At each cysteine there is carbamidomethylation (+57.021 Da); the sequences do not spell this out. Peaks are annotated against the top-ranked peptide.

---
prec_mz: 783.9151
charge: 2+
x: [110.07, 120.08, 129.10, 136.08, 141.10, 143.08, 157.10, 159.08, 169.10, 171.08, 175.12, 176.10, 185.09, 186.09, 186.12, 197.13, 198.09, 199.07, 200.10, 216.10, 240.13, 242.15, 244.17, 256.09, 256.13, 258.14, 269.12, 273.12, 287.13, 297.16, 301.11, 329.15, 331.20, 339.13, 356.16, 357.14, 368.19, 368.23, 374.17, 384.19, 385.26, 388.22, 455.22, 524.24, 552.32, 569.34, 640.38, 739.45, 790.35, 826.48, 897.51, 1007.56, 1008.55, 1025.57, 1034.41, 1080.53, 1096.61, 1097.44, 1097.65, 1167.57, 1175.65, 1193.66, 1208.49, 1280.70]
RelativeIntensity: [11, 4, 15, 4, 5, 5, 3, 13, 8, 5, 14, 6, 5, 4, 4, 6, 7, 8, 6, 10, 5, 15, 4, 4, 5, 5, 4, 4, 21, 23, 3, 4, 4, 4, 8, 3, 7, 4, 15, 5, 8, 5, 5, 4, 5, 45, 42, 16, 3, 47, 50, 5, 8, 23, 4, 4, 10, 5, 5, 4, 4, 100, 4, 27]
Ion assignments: y(1) at 175.12 | y(3) at 385.26 | y(5) at 569.34 | y(6) at 640.38 | y(7) at 739.45 | y(8) at 826.48 | y(9) at 897.51 | y(10) at 1025.57 | y(11) at 1096.61 | y(12) at 1193.66 | y(13) at 1280.70 | b(2) at 159.08 | b(3) at 287.13 | b(4) at 374.17 | y(3)-NH3 at 368.23 | y(5)-NH3 at 552.32 | y(10)-H2O at 1007.56 | y(10)-NH3 at 1008.55 | y(12)-H2O at 1175.65 | b(3)-H2O at 269.12 | b(4)-H2O at 356.16 | b(4)-NH3 at 357.14 | b(6)-H2O at 524.24 | PA-CO internal at 141.10 | SP-CO internal at 157.10 | PA internal at 169.10 | SP internal at 185.09 | GQ internal at 186.09 | QS-H2O internal at 198.09 | AQ internal at 200.10 | QS internal at 216.10 | SPA internal at 256.13 | GQS internal at 273.12 | PAQ internal at 297.16 | PAQA internal at 368.19 | QSPA internal at 384.19 | PAQAS internal at 455.22
Sequences that fit: {"TGQSPAQASVAPSPLR": "99%"}
PTMs: none
Calculated monoisotopic mass: 1565.8162 Da
Precursor mass error: -0.3 ppm
Explained intensity: 79%
Cleavages seen: 12 of 15
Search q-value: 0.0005
Residues whose order the peaks leave open: T1-G2, P12-S13, P14-L15

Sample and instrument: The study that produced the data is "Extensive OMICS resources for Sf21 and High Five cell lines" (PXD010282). The study's record names Spodoptera frugiperda and Trichoplusia ni. Experimental condition: strain: Sf21; material: cells; extract: tryptic peptides, high pH reversed-phase prefractionated; method: MaxQuant Andromeda peak list, HCD FTMS. Peptides were produced with trypsin as the protease. Charge deconvolution was applied to those fragments whose charge was readable.